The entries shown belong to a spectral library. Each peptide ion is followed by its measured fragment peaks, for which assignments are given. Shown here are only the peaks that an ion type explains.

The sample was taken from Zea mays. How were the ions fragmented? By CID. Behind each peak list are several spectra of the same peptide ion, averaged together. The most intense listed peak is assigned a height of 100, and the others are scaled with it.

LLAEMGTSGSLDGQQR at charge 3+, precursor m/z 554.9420
421.707	14	y8-18^2
488.250	66	y4
603.273	100	y5
674.806	10	y13-17^2
698.352	8	b7-18
716.364	38	b7
717.357	16	b7+i
775.345	9	y15^2
803.391	29	b8
842.412	13	b9-18
860.416	29	b9
930.429	16	y9-17
947.451	19	b10
1048.498	9	y10
Probability: 0.99

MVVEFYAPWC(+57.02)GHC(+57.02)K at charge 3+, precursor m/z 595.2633
203.118	11	a2
229.115	8	int. VE
231.111	9	b2
249.117	5	int. EF-28
277.113	8	int. EF
283.139	8	int. FY-28
311.133	10	int. FY
330.178	6	b3
376.180	16	int. VEF
382.171	7	int. FYA
422.165	8	int. EFY-18
440.174	11	int. EFY
444.196	4	y3
459.219	8	b4
472.689	27	y7^2
501.215	12	y4
508.207	11	y8^2
511.209	8	int. EFYA
539.242	7	int. VEFY
589.742	7	y9^2
606.287	10	b5
638.242	10	int. PWC(+57.02)GH
661.245	30	y5
663.271	20	y10^2
718.788	7	y11-18^2
727.792	11	y11^2
769.346	5	b6
777.325	13	y12^2
798.269	6	int. PWC(+57.02)GHC(+57.02)
847.322	23	y6
944.374	100	y7
1015.410	34	y8
1178.471	12	y9
1325.537	5	y10
Probability: 0.99

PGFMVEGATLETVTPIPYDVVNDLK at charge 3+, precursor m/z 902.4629
489.258	8	y4
531.769	59	y9^2
588.324	10	y5
636.835	64	y11^2
661.291	19	b6
789.349	23	b8
802.423	13	y7
890.394	16	b9
896.448	11	prec-18^3
965.481	8	y8
985.469	5	b10-18
1003.479	12	b10
1062.532	100	y9
1132.519	15	b11
1175.611	7	y10
1215.555	13	b12-18
1233.565	15	b12
1272.668	54	y11
1314.627	7	b13-18
1332.637	10	b13
1373.713	14	y12
1433.679	12	b14
Probability: 0.99

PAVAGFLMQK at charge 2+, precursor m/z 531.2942
257.156	9	y2-18
258.139	7	y2-17
260.103	6	int. MQ
268.161	18	b3
275.167	10	y2
276.129	5	int. AGF
318.177	6	int. GFL
339.195	8	b4
373.182	4	int. LMQ
389.211	9	int. AGFL
396.219	4	b5
406.205	23	y3
515.290	11	a6
519.289	19	y4
543.285	20	b6
628.372	12	a7
656.366	21	b7
666.357	11	y5
723.375	61	y6
777.385	7	y7-17
787.407	8	b8
794.411	100	y7
876.451	5	y8-17
893.479	78	y8
947.490	5	y9-17
964.516	64	y9
Probability: 0.99

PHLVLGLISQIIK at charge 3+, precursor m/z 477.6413
235.113	17	b2
260.192	6	y2
348.195	16	b3
373.277	6	y3
419.270	8	a4
447.263	27	b4
501.329	10	y4
560.346	12	b5
588.362	100	y5
617.368	89	b6
701.444	59	y6
730.450	49	b7
814.532	5	y7
871.547	13	y8
Probability: 0.99